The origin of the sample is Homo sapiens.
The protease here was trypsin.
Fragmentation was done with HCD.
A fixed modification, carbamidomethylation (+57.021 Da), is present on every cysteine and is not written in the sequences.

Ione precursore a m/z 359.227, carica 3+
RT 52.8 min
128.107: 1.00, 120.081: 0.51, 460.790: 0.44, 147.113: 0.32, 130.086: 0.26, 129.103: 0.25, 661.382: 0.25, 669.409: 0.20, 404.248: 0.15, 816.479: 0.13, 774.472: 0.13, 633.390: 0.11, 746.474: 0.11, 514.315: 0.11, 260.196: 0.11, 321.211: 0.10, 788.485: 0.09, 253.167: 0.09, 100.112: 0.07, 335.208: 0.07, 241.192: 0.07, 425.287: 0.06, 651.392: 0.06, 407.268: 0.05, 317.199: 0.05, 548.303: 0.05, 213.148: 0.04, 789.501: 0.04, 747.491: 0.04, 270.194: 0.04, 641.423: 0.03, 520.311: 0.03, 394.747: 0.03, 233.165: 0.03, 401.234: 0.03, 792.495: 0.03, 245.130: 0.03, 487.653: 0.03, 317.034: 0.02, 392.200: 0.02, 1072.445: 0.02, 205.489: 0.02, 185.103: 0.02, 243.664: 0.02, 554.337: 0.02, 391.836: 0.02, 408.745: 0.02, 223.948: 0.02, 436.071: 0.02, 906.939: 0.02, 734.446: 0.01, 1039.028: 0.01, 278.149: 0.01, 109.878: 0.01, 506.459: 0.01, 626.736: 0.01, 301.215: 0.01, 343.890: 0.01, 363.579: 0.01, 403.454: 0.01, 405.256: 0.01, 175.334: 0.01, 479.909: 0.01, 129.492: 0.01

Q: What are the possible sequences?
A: (+42.01)-IIRPFFLK
Certainty: confident, 99%

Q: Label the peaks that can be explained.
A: 120.081 is immonium F, 128.107 is a1, 129.103 is y1-18, 130.086 is y1-17, 147.113 is y1, 213.148 is b3^2+, 241.192 is a2, 245.130 is int. PF, 260.196 is y2, 270.194 is int. IR, 335.208 is b5^2+, 392.200 is int. PFF, 401.234 is int. RPF, 404.248 is y6^2+, 407.268 is y3, 408.745 is b6^2+, 425.287 is b3, 460.790 is y7^2+, 514.315 is int. IRPF, 548.303 is int. RPFF, 554.337 is y4, 651.392 is y5, 669.409 is b5, 788.485 is a6, 816.479 is b6

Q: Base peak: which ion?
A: Peak at m/z 128.107, assigned a1: the first residue (I), charge 1+, minus CO.